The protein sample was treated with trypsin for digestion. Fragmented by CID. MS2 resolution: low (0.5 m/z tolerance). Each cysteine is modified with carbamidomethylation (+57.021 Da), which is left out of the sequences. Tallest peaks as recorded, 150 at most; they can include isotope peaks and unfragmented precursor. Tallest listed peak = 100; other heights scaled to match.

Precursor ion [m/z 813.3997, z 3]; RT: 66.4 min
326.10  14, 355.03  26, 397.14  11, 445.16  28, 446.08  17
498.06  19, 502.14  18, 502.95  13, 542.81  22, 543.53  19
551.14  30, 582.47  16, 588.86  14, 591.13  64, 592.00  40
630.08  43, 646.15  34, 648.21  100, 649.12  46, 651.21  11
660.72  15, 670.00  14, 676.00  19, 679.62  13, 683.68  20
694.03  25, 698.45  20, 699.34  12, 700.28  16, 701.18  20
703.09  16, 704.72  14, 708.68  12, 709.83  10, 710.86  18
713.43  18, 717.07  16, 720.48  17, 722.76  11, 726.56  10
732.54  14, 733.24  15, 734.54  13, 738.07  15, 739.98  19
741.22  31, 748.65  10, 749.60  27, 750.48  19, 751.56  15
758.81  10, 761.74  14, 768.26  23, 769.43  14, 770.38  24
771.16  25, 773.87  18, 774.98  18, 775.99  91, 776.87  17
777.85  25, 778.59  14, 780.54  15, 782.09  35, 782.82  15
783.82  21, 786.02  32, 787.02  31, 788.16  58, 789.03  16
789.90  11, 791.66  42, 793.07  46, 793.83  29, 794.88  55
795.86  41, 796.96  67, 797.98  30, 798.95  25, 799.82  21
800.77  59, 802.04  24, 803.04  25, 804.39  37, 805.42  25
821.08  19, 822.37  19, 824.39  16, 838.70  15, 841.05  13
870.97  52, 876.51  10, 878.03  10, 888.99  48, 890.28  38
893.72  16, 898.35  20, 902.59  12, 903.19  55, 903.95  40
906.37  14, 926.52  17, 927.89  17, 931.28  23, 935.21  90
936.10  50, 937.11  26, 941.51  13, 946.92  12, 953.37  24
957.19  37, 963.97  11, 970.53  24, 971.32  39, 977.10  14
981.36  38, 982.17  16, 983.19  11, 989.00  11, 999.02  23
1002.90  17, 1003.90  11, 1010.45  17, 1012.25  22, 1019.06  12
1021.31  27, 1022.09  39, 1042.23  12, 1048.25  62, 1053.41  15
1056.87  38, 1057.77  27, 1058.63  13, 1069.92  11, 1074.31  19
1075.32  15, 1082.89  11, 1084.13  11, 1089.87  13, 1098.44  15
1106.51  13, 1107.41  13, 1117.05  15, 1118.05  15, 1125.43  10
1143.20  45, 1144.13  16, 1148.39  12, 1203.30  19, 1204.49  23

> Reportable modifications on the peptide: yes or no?
Yes: acetylation on the N-terminus.

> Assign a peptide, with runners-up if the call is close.
1) (ac)-ALVATAEVCDANPHMIQTGELR (confidence 99%)

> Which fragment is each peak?
b(3): 326.10
b(4): 397.14
y(11)++: 648.21
b(7): 698.45
b(7) M+1: 699.34
y(13)++: 741.22
y(21)+++: 775.99
y(15)++: 870.97
y(17)++: 971.32
y(19)++: 1056.87
y(20)++: 1106.51

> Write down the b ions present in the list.
b3, b4 and b7.